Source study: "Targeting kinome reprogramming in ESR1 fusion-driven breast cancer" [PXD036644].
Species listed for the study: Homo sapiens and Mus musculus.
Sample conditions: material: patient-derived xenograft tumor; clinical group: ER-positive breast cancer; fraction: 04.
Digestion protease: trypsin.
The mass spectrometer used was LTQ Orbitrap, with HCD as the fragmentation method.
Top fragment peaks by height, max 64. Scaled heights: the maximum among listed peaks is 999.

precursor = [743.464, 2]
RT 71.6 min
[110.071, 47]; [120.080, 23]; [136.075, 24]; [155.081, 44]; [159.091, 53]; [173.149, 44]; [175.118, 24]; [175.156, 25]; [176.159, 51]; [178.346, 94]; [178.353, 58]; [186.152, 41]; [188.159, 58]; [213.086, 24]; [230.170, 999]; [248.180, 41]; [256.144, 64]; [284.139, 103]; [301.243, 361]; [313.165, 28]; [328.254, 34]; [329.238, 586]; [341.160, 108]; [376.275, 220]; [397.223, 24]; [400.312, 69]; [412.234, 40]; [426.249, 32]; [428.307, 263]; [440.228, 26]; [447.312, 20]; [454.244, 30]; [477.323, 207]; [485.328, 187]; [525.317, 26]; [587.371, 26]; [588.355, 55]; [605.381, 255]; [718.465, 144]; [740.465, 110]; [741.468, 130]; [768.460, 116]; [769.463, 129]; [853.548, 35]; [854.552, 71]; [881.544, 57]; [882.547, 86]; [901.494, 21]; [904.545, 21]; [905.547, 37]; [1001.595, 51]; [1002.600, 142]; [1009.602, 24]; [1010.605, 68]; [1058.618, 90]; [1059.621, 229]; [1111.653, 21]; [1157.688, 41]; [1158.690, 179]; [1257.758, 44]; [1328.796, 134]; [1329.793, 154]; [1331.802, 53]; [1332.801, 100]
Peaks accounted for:
* 230.170 = cleaved tag
* 329.238 = b1
* 301.243 = a1
* 428.307 = b2
* 605.381 = y3
* 376.275 = y1
* 477.323 = y2
* 485.328 = b3
* 718.465 = y4
* 768.460 = b5
* 740.465 = a5
* 341.160 = GPW internal
* 284.139 = PW internal
* 1058.618 = y7
* 400.312 = a2
* 256.144 = PW-28 internal
* 881.544 = b6
* 588.355 = y3-17
* 159.091 = imm. W
* 1001.595 = y6
* 155.081 = GP internal
* 1157.688 = y8
* 853.548 = a6
* 454.244 = GPWI internal
* 587.371 = y3-18
* 440.228 = VGPW internal
* 1009.602 = b7
* 397.223 = PWI internal
* 904.545 = y5
Peptide: (+229.16)-VVGPWIQTK(+229.16)
Conf.: 99%
Elemental formula: C65[13C]8H118N14[15N]2O16 | Species: Homo sapiens | Precursor neutral mass: 1484.913 Da